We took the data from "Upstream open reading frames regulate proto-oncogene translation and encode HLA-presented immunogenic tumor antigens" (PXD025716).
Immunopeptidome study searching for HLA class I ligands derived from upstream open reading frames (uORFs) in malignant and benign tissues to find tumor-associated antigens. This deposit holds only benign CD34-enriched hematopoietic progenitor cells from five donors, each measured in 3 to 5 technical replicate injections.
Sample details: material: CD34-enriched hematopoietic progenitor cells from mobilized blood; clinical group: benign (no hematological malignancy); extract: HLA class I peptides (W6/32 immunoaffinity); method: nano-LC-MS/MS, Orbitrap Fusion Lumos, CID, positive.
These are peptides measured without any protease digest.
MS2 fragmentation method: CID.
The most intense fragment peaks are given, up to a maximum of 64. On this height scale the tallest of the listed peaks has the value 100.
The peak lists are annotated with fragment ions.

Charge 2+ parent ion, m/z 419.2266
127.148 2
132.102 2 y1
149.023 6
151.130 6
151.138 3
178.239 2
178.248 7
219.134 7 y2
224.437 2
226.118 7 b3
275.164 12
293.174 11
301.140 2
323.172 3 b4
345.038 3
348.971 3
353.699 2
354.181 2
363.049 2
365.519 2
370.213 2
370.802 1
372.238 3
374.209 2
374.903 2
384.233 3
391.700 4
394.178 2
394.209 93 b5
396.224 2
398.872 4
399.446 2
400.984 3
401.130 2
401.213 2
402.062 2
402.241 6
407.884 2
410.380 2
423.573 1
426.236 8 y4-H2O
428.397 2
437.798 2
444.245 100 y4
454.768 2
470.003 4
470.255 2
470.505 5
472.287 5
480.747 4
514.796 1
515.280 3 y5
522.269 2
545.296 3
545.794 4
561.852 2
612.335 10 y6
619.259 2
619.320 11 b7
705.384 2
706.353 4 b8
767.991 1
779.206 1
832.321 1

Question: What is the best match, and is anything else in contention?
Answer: GPAPAPQSL 0.99

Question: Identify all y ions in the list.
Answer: y1, y2, y4, y5 and y6.

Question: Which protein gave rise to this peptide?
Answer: Gamma-tubulin complex component 3 (TUBGCP3, Q96CW5), residues 172 to 180.

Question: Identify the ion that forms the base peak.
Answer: For m/z 444.245, the assignment is y4: the last 4 residues (PQSL), charge 1+.